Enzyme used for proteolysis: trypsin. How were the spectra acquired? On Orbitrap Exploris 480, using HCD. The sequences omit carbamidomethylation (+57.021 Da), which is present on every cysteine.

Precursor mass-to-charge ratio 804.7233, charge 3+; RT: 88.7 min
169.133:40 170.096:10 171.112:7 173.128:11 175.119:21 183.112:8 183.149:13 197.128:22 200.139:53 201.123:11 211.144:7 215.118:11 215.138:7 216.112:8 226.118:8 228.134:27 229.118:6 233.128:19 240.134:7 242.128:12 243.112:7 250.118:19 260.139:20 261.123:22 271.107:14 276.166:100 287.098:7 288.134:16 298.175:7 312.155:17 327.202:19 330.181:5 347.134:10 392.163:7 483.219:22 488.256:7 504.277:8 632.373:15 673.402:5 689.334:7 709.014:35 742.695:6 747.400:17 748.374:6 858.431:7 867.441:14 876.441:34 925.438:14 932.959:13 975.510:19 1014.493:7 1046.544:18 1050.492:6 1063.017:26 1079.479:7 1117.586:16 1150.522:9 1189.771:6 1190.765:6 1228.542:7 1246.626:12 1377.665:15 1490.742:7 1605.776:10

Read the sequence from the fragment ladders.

The neutral mass of the precursor (m/z 804.7233, 3+) is 2411.148 Da.

y series, read from the C-terminus, beginning at water plus a proton (19.018):
y1 175.119: +156.101 = R
y2 276.166: +101.047 = T
y4 504.277: +228.111 = a gap that may be D + L/I, or E + V, or M + P (this step gives no order)
y5 632.373: +128.096 = K
y6 747.400: +115.027 = D
y7 876.441: +129.041 = E
y8 975.510: +99.069 = V
y9 1046.544: +71.034 = A
y10 1117.586: +71.042 = A
y11 1246.626: +129.040 = E
y12 1377.665: +131.039 = M
y13 1490.742: +113.077 = L/I
y14 1605.776: +115.034 = D
Remainder from the last y ion to MH+: 806.38 = an unassigned stretch

Sequence with mass gaps: (806.38 Da)DLMEAAVEDK(228.111 Da)TR. Leu and Ile weigh the same, so both are written L.

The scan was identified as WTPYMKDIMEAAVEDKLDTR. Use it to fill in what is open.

Gap 806.38 -> WTPYMK (806.379)
Gap 228.111 -> LD (228.111)
Calculated mass 2411.150 Da; observed 2411.148 Da.

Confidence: 0.99
Matched peaks: internal-AV at 171.11 | y1 at 175.12 | internal-DI-28 at 201.12 | internal-DI at 229.12 | internal-PY-28 at 233.13 | a2 at 260.14 | internal-PY at 261.12 | y2 at 276.17 | b2 at 288.13 | internal-PYM at 392.16 | y8(2+) at 488.26 | y4 at 504.28 | y5 at 632.37 | y12(2+) at 689.33 | y18(3+) at 709.01 | y19(3+) at 742.70 | y6 at 747.40 | internal-PYMKDI at 748.37 | y7-18 at 858.43 | y15(2+) at 867.44 | y7 at 876.44 | y16(2+) at 932.96 | y8 at 975.51 | y17(2+) at 1014.49 | y9 at 1046.54 | y18(2+) at 1063.02 | y10 at 1117.59 | y11 at 1246.63 | y12 at 1377.67 | y13 at 1490.74 | y14 at 1605.78